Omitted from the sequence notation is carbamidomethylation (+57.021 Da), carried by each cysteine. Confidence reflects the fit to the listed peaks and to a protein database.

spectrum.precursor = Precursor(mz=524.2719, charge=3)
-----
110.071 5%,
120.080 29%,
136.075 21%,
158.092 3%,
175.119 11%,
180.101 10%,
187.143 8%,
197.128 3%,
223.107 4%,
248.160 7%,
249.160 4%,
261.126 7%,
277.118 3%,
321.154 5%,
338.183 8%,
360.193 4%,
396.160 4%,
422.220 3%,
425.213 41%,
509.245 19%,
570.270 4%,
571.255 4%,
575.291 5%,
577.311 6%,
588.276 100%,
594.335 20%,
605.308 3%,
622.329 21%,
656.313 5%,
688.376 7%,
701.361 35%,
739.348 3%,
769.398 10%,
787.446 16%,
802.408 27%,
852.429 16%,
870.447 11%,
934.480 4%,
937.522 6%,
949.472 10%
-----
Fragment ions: y1 175.12, y3 425.21, y4 588.28, y5 701.36, y6 802.41, y7 949.47, b3 338.18, b5 509.25, b6 622.33, b7 769.40, b8 870.45, y1-17 158.09, y2-17 321.15, y4-18 570.27, y4-17 571.26, b6-17 605.31, b8-18 852.43, a6 594.34, int(SHNG) 396.16, imm H 110.07, imm F 120.08, imm Y 136.08
Leading candidate: LSHNGIFTLYSYR
Estimated probability: 99%
PTMs: none
Elemental formula: C73H107N19O20
Calculated monoisotopic mass: 1569.7940 Da
Bonds covered: 8 of 12
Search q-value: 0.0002

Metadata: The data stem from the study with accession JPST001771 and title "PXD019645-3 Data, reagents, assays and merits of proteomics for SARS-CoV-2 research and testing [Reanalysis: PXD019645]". Cell lysates digested, peptides fractionated into many fractions (possibly stable isotope labelled), analysed by LC-MS/MS on an Orbitrap Fusion Lumos; reanalysed with MaxQuant. The sample: material: cells. The enzyme used for digestion was trypsin. The instrument in this experiment was Orbitrap Fusion Lumos.